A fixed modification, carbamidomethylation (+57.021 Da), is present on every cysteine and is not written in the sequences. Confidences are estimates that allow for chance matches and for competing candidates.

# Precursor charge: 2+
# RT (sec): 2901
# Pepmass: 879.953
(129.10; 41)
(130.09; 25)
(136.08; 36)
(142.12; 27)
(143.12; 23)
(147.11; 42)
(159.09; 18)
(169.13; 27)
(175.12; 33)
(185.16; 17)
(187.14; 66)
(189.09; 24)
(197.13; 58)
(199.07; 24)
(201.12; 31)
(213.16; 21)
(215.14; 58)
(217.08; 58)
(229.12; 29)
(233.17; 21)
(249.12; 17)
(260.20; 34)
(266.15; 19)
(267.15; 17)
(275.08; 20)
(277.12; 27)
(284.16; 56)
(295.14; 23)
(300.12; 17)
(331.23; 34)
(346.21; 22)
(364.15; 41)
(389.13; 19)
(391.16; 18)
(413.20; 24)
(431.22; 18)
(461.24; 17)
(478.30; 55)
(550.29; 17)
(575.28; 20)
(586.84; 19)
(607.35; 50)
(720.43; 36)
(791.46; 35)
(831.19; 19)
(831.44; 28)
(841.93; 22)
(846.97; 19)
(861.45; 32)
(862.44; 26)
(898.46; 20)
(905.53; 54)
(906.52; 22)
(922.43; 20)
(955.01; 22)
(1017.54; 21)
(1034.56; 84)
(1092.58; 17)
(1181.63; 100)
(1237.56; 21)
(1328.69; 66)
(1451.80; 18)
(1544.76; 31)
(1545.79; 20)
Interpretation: LTSEFFENALEFAIK
Estimated confidence: 0.99
Bonds covered: 12 of 14 | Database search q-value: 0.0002 | Residues whose order the peaks leave open: L1-T2, S3-E4
Peak labels:
y1: 147.11
y2: 260.20
y3: 331.23
y4: 478.30
y5: 607.35
y6: 720.43
y7: 791.46
y8: 905.53
y9: 1034.56
y10: 1181.63
y11: 1328.69
y13: 1544.76
b2: 215.14
b4: 431.22
y1-H2O: 129.10
y1-NH3: 130.09
y9-NH3: 1017.54
b2-H2O: 197.13
b3-H2O: 284.16
b4-H2O: 413.20
a2: 187.14
internal TS: 189.09
internal SE-H2O: 199.07
internal SE: 217.08
internal EF-CO: 249.12
internal FF-CO: 267.15
internal EF: 277.12
internal FF: 295.14
internal SEF: 364.15
internal FEN: 391.16

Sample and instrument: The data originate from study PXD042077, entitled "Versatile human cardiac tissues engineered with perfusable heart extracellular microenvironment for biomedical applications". The sample under study is from Sus scrofa domesticus. Sample details: material: decellularized heart extracellular matrix hydrogel. The proteins were cleaved with trypsin. These are HCD spectra acquired on Q Exactive HF.